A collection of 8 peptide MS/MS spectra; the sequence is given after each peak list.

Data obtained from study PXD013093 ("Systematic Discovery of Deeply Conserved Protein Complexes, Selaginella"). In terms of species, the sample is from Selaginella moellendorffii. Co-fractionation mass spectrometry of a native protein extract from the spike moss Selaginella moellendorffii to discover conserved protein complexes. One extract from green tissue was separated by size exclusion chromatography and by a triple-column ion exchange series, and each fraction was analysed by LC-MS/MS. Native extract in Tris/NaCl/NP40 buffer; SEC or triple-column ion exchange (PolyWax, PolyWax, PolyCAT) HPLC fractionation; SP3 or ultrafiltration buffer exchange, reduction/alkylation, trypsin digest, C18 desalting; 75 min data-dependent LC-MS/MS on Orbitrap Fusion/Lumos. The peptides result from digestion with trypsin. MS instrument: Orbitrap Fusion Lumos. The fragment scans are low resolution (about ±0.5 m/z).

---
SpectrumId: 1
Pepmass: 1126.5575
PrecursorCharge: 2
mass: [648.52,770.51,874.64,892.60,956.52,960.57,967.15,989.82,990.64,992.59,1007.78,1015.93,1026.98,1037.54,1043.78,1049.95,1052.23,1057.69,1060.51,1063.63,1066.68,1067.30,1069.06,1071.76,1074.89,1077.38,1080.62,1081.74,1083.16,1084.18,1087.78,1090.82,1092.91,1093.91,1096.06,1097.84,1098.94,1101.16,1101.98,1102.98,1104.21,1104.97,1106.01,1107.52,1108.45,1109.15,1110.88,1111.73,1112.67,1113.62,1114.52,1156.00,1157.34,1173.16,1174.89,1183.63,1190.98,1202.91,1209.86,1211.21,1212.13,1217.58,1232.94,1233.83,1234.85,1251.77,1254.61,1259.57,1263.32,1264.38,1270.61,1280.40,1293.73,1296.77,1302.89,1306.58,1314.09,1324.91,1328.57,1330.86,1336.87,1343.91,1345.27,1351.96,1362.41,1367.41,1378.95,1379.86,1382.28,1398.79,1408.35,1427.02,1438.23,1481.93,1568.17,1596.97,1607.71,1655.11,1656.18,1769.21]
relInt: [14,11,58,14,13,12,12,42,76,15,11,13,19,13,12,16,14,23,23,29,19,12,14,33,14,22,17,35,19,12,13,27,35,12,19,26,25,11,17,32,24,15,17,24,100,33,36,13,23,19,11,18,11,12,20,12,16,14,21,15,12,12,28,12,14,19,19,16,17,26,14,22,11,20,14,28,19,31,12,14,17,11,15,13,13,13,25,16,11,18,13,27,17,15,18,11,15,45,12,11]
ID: VVNTAISSGVDGYDPETTATVR
Estimated confidence: high
Share of listed intensity explained: 16%
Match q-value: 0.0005
Source protein: Uncharacterized protein (SELMODRAFT_443745, D8S416)
Location: 478-499
Organism: Selaginella moellendorffii
Peak annotations: 648.52 y6 | 874.64 y8 | 989.82 y9 | 1043.78 b11 | 1077.38 y21^2+ | 1209.86 y11 | 1324.91 y12 | 1378.95 b14 | 1379.86 b14 isotope | 1568.17 y15 | 1655.11 y16 | 1656.18 y16 isotope

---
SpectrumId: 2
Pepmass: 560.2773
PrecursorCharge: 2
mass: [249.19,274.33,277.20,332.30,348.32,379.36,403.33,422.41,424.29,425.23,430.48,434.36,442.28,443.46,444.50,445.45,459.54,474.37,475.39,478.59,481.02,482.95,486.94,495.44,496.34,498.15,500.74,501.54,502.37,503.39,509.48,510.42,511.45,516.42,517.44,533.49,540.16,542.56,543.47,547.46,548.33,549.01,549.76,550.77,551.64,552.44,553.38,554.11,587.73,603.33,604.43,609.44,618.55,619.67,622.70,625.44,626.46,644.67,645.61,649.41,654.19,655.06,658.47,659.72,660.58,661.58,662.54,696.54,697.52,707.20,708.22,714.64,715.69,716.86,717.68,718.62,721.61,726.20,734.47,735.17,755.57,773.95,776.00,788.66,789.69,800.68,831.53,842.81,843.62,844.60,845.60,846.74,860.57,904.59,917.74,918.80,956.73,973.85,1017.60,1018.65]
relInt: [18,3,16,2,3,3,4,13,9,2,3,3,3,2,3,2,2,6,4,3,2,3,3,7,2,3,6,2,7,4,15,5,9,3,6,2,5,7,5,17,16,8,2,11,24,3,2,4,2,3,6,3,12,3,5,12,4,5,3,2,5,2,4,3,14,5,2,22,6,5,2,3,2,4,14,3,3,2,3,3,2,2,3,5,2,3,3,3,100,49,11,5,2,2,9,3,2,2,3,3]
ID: YLFANYNSK
Estimated confidence: very high
Share of listed intensity explained: 45%
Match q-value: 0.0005
Peak annotations: 249.19 a2 | 277.20 b2 | 348.32 y3 | 422.41 y7^2+ | 424.29 b3 | 425.23 b3 isotope | 495.44 b4 | 496.34 b4 isotope | 511.45 y4 | 551.64 p-H2O^2+ | 609.44 b5 | 625.44 y5 | 626.46 y5 isotope | 696.54 y6 | 697.52 y6 isotope | 843.62 y7 | 844.60 y7 isotope

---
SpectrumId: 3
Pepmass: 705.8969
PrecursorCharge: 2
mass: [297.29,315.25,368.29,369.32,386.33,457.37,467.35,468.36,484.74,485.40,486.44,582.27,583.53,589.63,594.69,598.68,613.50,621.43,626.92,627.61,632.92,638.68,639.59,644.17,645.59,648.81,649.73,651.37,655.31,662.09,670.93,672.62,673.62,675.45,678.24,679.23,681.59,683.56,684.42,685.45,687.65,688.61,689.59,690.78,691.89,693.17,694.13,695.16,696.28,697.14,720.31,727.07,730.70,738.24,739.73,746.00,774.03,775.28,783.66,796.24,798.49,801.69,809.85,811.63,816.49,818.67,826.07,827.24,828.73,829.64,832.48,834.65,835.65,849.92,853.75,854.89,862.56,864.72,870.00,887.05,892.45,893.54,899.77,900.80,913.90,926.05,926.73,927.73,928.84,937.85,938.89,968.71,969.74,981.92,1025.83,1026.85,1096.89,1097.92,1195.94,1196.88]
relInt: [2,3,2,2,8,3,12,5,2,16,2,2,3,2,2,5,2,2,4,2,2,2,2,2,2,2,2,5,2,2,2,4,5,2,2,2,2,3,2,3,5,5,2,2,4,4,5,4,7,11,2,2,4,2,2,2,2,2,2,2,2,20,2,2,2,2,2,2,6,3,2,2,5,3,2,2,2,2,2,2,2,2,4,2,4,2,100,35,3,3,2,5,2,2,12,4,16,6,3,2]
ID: NTVAVPVGGWAAIR
Estimated confidence: very high
Share of listed intensity explained: 51%
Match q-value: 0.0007
Peak annotations: 297.29 b3-H2O | 386.33 b4 | 467.35 b5-H2O | 485.40 b5 | 486.44 b5 isotope | 673.62 y6 | 697.14 p-H2O^2+ | 730.70 y7 | 811.63 y8-H2O | 926.73 y9 | 927.73 y9 isotope | 1025.83 y10 | 1026.85 y10 isotope | 1096.89 y11 | 1097.92 y11 isotope | 1195.94 y12 | 1196.88 y12 isotope

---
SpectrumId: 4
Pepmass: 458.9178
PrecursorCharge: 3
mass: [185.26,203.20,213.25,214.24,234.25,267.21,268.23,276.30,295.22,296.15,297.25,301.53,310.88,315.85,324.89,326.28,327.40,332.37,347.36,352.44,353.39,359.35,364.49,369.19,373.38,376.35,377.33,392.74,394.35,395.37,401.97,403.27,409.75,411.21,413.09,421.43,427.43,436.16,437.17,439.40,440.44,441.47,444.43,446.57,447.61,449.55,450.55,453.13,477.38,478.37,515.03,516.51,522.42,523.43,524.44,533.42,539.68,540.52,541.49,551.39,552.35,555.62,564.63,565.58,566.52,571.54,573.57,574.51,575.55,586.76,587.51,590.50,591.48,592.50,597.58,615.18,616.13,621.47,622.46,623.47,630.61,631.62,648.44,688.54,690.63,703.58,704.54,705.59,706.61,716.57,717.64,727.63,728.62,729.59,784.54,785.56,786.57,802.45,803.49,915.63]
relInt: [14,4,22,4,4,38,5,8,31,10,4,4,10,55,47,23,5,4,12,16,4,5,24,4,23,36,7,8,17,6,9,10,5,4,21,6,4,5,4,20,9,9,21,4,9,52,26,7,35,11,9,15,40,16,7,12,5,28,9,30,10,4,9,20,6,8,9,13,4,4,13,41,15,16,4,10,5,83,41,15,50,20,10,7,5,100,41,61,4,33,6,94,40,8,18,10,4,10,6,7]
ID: SGDHGPPPGIILSK
Estimated confidence: very high
Share of listed intensity explained: 33%
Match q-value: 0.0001
Peak annotations: 234.25 y2 | 315.85 y6^2+ or b7-H2O^2+ | 324.89 b7^2+ | 347.36 y3 | 364.49 y7^2+ or b8-H2O^2+ | 373.38 b8^2+ | 401.97 b9^2+ | 413.09 y8^2+ | 449.55 b10-H2O^2+ | 515.03 b11^2+ | 533.42 b6-H2O | 551.39 b6 | 552.35 b6 isotope | 571.54 b12^2+ | 573.57 y5 | 615.18 b13^2+ | 630.61 y6 | 631.62 y6 isotope | 648.44 b7 | 727.63 y7 | 728.62 y7 isotope | 802.45 b9 | 803.49 b9 isotope | 915.63 b10

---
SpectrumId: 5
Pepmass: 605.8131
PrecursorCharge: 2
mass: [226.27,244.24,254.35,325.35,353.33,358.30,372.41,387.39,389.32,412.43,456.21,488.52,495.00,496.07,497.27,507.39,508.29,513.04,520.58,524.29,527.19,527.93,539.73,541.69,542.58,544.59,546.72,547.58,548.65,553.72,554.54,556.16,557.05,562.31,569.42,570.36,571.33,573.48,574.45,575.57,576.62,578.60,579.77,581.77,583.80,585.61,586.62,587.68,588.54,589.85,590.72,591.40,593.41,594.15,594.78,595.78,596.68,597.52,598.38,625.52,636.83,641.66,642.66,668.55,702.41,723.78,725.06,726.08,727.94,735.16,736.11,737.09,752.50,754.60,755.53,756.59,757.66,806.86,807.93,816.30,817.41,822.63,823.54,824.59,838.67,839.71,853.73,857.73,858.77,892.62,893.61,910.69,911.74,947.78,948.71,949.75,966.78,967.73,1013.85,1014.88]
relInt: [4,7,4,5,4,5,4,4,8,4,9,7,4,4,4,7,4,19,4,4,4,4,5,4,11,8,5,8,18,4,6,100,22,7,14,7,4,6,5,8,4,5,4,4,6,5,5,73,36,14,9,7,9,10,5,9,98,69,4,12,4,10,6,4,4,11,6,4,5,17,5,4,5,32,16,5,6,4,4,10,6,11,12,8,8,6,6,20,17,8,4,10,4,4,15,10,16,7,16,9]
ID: DANGVEHVLTR
Estimated confidence: very high
Share of listed intensity explained: 25%
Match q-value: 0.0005
Peak annotations: 358.30 b4 | 372.41 y3-NH3 | 389.32 y3 | 456.21 y8^2+ | 488.52 y4 | 513.04 y9^2+ | 548.65 y10^2+ | 569.42 b6-NH3 | 570.36 b6-NH3 isotope | 596.68 p-H2O^2+ | 625.52 y5 | 754.60 y6 | 755.53 y6 isotope | 822.63 b8 | 853.73 y7 | 910.69 y8 | 911.74 y8 isotope

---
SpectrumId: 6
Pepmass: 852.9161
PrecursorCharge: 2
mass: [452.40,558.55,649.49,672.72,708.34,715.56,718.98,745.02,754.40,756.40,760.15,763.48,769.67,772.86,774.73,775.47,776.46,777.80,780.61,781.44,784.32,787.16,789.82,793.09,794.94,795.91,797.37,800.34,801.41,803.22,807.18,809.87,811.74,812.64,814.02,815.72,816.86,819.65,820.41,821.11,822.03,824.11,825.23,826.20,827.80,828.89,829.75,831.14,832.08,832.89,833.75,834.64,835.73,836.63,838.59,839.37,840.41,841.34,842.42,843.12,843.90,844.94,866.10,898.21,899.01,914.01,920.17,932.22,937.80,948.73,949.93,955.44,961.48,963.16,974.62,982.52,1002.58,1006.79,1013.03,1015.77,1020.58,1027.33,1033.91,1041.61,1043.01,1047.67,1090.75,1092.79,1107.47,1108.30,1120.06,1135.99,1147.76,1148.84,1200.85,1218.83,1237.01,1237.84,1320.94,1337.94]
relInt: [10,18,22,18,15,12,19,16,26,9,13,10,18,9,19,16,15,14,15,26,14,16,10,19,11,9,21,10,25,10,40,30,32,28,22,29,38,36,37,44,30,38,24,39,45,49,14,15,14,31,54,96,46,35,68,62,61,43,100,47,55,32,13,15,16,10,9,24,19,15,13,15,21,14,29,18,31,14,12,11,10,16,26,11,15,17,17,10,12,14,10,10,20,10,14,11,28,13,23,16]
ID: GPNVTTGYKDNPEANK
Estimated confidence: high
Share of listed intensity explained: 3%
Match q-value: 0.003
Peak annotations: 718.98 y13^2+ | 843.90 p-H2O^2+

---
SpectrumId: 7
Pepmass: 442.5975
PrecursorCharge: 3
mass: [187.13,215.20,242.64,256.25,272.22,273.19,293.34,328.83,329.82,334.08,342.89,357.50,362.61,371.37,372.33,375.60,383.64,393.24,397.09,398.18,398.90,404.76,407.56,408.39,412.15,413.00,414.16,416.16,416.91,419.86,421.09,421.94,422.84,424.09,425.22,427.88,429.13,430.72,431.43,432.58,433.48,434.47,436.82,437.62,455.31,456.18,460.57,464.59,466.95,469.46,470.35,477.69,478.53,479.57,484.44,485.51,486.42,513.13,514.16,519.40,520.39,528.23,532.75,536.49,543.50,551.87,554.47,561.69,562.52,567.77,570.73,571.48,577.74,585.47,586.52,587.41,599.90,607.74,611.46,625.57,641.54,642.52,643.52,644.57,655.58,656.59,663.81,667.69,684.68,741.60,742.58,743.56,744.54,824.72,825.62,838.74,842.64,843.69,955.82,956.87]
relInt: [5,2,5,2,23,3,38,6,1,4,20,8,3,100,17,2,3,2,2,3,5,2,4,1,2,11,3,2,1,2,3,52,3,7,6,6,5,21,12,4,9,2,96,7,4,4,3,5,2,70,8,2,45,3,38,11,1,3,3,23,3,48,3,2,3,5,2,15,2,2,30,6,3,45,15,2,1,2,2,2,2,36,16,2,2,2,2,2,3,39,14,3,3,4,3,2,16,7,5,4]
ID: DADKLVVTLVPR
Estimated confidence: very high
Share of listed intensity explained: 74%
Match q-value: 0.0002
Peak annotations: 187.13 b2 | 272.22 y2 | 293.34 y5^2+ | 342.89 y6^2+ | 371.37 y3 | 372.33 y3 isotope | 413.00 b8-H2O^2+ | 421.94 b8^2+ | 436.82 p-H2O^3+ | 469.46 b9-H2O^2+ | 478.53 b9^2+ | 484.44 y4 | 485.51 y4 isotope | 513.13 y9^2+ | 528.23 b10^2+ | 543.50 b5 | 561.69 y10-H2O^2+ | 570.73 y10^2+ | 585.47 y5 | 586.52 y5 isotope | 642.52 b6 | 643.52 b6 isotope | 684.68 y6 | 741.60 b7 | 742.58 b7 isotope | 842.64 b8 | 843.69 b8 isotope

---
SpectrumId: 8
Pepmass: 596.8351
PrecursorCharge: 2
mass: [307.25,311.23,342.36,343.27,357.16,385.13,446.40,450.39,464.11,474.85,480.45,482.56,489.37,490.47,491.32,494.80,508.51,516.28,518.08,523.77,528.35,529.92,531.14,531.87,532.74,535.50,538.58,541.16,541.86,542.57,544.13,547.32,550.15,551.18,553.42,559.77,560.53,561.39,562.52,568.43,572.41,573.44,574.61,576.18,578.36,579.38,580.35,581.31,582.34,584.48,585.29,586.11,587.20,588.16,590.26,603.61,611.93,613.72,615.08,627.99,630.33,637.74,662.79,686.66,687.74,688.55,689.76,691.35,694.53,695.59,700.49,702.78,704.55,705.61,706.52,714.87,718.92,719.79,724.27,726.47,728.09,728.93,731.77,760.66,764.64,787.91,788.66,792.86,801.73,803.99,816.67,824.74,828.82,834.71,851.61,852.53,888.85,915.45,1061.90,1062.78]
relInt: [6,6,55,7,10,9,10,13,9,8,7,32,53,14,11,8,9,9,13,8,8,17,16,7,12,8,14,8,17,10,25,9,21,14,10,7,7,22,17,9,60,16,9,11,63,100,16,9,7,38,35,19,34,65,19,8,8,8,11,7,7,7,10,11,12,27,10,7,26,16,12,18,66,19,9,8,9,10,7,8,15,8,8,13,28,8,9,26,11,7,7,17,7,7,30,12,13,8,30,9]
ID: FETLVNFPIL
Estimated confidence: very high
Share of listed intensity explained: 24%
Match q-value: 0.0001
Peak annotations: 342.36 y3 | 489.37 y4 | 490.47 y4 isotope | 572.41 b5-H2O | 573.44 b5-H2O isotope | 588.16 p-H2O^2+ | 603.61 y5 | 704.55 b6 | 705.61 b6 isotope | 834.71 b7-NH3 | 851.61 b7 | 852.53 b7 isotope